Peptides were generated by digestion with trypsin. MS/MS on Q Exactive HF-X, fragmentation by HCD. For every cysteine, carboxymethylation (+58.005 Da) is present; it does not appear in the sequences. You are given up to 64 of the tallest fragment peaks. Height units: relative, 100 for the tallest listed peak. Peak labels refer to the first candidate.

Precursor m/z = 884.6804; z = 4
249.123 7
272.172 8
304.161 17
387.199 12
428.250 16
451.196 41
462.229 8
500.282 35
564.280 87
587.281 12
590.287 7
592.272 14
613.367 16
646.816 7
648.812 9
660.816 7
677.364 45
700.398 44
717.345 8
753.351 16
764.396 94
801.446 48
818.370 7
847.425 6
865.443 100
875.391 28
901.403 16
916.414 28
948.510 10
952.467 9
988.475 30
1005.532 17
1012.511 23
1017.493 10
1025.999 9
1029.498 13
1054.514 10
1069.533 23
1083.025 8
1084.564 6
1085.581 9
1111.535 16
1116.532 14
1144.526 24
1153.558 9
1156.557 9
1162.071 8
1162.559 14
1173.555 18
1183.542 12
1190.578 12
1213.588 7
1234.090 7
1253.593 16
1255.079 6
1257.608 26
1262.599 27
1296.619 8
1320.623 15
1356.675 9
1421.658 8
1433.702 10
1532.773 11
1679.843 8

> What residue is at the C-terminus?
R = arginine.

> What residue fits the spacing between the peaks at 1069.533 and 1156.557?
Spacing 87.024 -> serine (S), residue mass 87.032.

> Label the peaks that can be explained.
304.161 → y2
451.196 → y3
564.280 → y4
677.364 → y5
764.396 → y6
865.443 → y7
1012.511 → y8
1069.533 → y9
1156.557 → y10
1213.588 → y11
428.250 → b4
818.370 → b7
875.391 → b8
988.475 → b9
1116.532 → b10
1173.555 → b11
587.281 → b11(2+)
1320.623 → b12
660.816 → b12(2+)
1433.702 → b13
1532.773 → b14
1679.843 → b15
952.467 → b17(2+)
1025.999 → b18(2+)
1054.514 → b19(2+)
1083.025 → b20(2+)
1111.535 → b21(2+)
1190.578 → b23(2+)
1234.090 → b24(2+)
1262.599 → b25(2+)
387.199 → y3-64
500.282 → y4-64
613.367 → y5-64
700.398 → y6-64
801.446 → y7-64
847.425 → y7-18
948.510 → y8-64
1005.532 → y9-64
1296.619 → y12-18
648.812 → y12-18(2+)
1017.493 → b18-17(2+)
1253.593 → b25-18(2+)
1421.658 → b28-17(2+)
249.123 → internal FT

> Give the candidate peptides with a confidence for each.
KLADQCTGLQGFLVFHSFGGGTGSGFTSLLM[+15.9949]ER 99%

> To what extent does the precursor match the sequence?
By calculation the m/z is 884.6801, which means an error of +0.4 ppm.

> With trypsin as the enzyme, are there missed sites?
Yes, 1; the enzyme did not cut after K1.